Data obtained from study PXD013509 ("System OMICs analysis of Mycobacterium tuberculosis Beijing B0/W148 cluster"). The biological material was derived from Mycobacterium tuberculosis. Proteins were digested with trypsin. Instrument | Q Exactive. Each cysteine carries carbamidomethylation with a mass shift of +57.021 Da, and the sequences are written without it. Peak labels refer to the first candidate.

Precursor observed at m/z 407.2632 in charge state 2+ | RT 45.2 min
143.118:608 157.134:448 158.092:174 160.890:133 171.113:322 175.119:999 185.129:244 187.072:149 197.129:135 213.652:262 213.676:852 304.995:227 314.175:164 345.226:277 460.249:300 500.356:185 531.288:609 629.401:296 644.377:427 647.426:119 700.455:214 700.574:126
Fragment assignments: 175.119: y1 +R; 500.356: y4 +LLV; 629.401: y5 +E; 185.129: b2 +LA; 314.175: b3 +E; 158.092: y1-NH3; 157.134: a2
Possible peptides:
1. LAELLVR, probability 85%
Mods: none; Elemental formula: C37H68N10O10; Theoretical neutral mass: 812.5120 Da; Share of listed intensity explained: 35%; Protein match: Probable restriction system protein Mrr (mrr, I6Y9K2); Location: 276-282; Neutral mass: 812.512 Da; Order not shown by the fragments: L1-A2, L4-V6
Probable co-eluting peptide: GLLADVAR, 2+, precursor 407.74. Ions: 171.113: b2; 345.226: y3; 460.249: y4; 531.288: y5; 644.377: y6